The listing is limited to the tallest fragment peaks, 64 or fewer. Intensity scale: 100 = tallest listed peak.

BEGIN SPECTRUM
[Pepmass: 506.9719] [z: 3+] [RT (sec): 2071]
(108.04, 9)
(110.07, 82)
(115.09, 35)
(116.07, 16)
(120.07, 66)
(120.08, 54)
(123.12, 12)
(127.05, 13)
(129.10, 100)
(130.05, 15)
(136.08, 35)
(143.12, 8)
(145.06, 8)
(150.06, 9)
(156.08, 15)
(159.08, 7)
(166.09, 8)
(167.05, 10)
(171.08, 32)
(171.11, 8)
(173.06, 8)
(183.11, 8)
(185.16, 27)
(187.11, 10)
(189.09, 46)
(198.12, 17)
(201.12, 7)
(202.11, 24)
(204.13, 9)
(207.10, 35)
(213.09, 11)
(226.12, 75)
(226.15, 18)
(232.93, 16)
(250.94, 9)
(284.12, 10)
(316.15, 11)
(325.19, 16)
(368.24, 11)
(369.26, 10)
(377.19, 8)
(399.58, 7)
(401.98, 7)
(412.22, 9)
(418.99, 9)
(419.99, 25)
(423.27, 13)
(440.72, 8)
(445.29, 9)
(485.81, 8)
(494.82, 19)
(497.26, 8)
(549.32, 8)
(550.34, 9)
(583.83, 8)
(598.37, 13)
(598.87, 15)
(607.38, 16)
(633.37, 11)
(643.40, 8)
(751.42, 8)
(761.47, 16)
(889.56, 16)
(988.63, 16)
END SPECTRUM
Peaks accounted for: 120.07 -> y1 +T, 207.10 -> y2 +S, 369.26 -> b3 +LVR, 633.37 -> b5 +YT, 761.47 -> b6 +K, 889.56 -> b7 +K, 445.29 -> b7²⁺, 988.63 -> b8 +V, 494.82 -> b8²⁺, 607.38 -> b10²⁺ +PQ, 189.09 -> y2-H2O, 485.81 -> b8-H2O²⁺, 598.37 -> b10-H2O²⁺, 598.87 -> b10-NH3²⁺, 185.16 -> a2, 325.19 -> int. VPQ, 136.08 -> immonium Y
Top candidate: LVRYTKKVPQVST
Certainty: 0.99
Modified residues: none
Elemental formula: C69H119N19O19
Mass error: +0.6 ppm
Share of listed intensity explained: 31%
Cleavages seen: 8 of 12
Protein match: Albumin (ALB, P02768)
Position in protein: 432-444
Order not fixed by the main ion series: L1-R3, Y4-T5, P9-Q10

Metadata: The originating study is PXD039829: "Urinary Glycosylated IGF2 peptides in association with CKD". Sample species: Homo sapiens. Experimental condition: material: urine; method: CE-MS/MS, Orbitrap Velos, positive mode, HCD. Digestion: none; peptides measured without protease treatment.